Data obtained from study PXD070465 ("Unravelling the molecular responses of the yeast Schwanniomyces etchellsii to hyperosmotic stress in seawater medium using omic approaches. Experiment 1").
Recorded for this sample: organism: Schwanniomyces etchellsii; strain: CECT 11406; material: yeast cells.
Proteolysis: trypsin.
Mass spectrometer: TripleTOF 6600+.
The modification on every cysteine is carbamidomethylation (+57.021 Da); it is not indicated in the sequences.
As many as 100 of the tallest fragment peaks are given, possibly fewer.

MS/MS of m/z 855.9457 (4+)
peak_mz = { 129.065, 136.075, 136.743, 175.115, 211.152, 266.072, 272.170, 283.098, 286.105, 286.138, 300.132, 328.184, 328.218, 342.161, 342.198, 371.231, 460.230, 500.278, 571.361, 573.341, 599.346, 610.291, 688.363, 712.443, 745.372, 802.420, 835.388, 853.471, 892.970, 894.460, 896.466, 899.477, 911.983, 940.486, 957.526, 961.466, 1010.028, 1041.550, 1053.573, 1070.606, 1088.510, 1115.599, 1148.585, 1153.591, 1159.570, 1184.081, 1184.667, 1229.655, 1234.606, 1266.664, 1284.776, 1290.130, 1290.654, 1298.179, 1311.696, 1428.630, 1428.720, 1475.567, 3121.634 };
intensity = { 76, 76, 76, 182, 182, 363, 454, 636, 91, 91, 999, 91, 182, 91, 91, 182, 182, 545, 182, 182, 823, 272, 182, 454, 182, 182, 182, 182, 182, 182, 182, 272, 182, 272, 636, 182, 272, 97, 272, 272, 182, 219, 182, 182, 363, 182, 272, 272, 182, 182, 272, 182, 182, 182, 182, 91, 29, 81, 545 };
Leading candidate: NGQPVSPFHDIPLYANEEKTILNMIVEVPR
Probability: 0.90
Alternatives: nothing close
Calculated monoisotopic mass: 3419.7548 Da
Precursor error: -0.3 ppm
Intensity explained: 41%
Cleavages seen: 9 of 29
Neutral mass: 3419.754 Da
Stretches of unproven order: N1-Q3, P4-L13, Y14-A15, N16-I21, N23-M24, E27-V28, P29-R30
Fragment annotation: b3 = 300.13, y5 = 599.35, y8 = 957.53, y4 = 500.28, y27 = 3121.63, y2 = 272.17, y6 = 712.44, y8-NH3 = 940.49, y17^2 = 1010.03, y9-NH3 = 1053.57, y9 = 1070.61, y15^2 = 892.97, VEV internal = 328.18, imm(Y) = 136.08